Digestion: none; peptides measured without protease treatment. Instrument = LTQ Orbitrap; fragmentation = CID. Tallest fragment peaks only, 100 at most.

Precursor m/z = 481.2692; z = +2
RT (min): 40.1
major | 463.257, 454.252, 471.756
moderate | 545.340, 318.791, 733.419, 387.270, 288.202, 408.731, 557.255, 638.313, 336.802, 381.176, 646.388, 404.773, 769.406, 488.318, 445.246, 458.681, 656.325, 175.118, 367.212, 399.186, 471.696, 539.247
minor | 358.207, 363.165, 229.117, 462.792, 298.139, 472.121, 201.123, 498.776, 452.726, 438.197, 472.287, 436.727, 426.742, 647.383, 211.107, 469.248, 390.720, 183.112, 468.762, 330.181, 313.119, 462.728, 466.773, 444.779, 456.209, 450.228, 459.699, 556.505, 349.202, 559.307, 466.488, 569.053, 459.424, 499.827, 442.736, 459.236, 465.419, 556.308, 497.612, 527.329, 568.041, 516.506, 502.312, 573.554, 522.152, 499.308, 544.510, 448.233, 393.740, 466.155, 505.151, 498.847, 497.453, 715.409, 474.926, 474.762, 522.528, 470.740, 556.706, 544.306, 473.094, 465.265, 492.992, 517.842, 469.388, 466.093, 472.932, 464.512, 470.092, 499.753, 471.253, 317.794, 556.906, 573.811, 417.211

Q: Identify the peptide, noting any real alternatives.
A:
1. EVSTGTVLR, 99%

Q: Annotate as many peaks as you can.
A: 175.118 y(1) | 288.202 y(2) | 387.270 y(3) | 488.318 y(4) | 545.340 y(5) | 646.388 y(6) | 733.419 y(7) | 367.212 y(7) 2+ | 229.117 b(2) | 527.329 y(5)-H2O | 715.409 y(7)-H2O | 358.207 y(7)-H2O 2+ | 211.107 b(2)-H2O | 298.139 b(3)-H2O | 399.186 b(4)-H2O | 456.209 b(5)-H2O | 557.255 b(6)-H2O | 656.325 b(7)-H2O | 769.406 b(8)-H2O | 201.123 a(2)

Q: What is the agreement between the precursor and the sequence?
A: Computed m/z 481.2693, giving -0.2 ppm error.

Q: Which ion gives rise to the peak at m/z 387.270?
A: The peak at m/z 387.270 is y(3): the last 3 residues (VLR), charge 1+.

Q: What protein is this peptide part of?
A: Filamin-A-interacting protein 1 (FILIP1, Q7Z7B0), residues 1102 to 1110.